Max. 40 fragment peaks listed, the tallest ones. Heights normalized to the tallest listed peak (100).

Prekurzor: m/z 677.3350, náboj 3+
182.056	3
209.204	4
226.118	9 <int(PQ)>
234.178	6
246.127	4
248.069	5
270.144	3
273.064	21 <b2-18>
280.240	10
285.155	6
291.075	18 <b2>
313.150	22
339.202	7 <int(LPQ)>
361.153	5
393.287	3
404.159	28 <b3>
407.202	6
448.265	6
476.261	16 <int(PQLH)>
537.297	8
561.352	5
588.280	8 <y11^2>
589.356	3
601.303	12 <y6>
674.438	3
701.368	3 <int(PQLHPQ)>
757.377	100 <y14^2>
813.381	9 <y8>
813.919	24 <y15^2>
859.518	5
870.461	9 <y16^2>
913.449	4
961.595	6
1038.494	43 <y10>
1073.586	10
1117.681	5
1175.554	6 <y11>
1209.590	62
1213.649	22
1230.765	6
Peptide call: (carb)-SC(cam)LLPQLHPQPDSGPQGR
Conf.: 0.90
Modifications: carbamylation on the N-terminus and carbamidomethylation on C2
Formula: C85H136N28O28S
Calculated mass: 2028.9800 Da
Precursor mass error: +1.6 ppm
From protein: Geranylgeranyl transferase type-2 subunit alpha (RABGGTA, Q92696)
Neutral mass: 2028.983 Da
Residues whose order the peaks leave open: S1-C2, P5-L7, P9-Q10, P11-D12, S13-R18

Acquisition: The sample derives from Homo sapiens. Conditions of this sample: strain: BT-474; material: cultured breast cancer cells; extract: full proteome, hydrophilic strong anion exchange fractionation; fraction: 4. The proteins were cleaved with trypsin. Fragmentation technique: HCD.